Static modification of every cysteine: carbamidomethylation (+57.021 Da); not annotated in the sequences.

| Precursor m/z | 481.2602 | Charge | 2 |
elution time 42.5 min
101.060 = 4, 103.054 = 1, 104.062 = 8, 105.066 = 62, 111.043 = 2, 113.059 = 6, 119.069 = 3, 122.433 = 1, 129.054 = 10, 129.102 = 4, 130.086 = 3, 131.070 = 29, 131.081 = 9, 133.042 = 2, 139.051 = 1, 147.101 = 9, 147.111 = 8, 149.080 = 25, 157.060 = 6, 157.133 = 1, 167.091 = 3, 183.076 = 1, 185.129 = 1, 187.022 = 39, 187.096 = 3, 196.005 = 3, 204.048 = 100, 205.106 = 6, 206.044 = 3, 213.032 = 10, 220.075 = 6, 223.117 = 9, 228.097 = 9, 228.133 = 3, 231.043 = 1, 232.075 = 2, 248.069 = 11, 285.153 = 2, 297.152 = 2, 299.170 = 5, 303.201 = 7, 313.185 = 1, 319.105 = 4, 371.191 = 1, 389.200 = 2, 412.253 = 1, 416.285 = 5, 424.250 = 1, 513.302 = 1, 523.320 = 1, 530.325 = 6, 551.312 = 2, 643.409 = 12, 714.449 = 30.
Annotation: 714.449 is y7, 643.409 is y6, 248.069 is b2, 147.111 is y1, 303.201 is y3, 530.325 is y5, 220.075 is a2, 416.285 is y4, 129.102 is y1-H2O, 319.105 is b3, 130.086 is y1-NH3, 133.042 is immonium C(cam), 513.302 is y5-NH3
Top hit: SCALNLGVK, probability 99%
Modified residues: only the fixed ones | Formula: C40H72N12O13S | Monoisotopic mass: 960.5063 Da | Precursor mass error: -0.4 ppm | Share of listed intensity explained: 20% | Organism: Homo sapiens | Observed mass: 960.506 Da | Order not shown by the fragments: S1-C2, G7-V8

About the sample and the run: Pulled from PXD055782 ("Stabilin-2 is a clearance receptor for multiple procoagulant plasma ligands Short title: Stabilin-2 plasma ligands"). Sample from Homo sapiens. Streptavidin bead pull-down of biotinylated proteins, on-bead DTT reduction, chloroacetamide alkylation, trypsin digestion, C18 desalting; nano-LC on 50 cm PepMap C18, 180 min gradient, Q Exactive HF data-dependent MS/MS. Sample details: material: cultured cells incubated with human plasma; treatment: human plasma and biotin (TurboID proximity labeling); extract: streptavidin pull-down of biotinylated proteins. Digestion: trypsin. These are HCD spectra.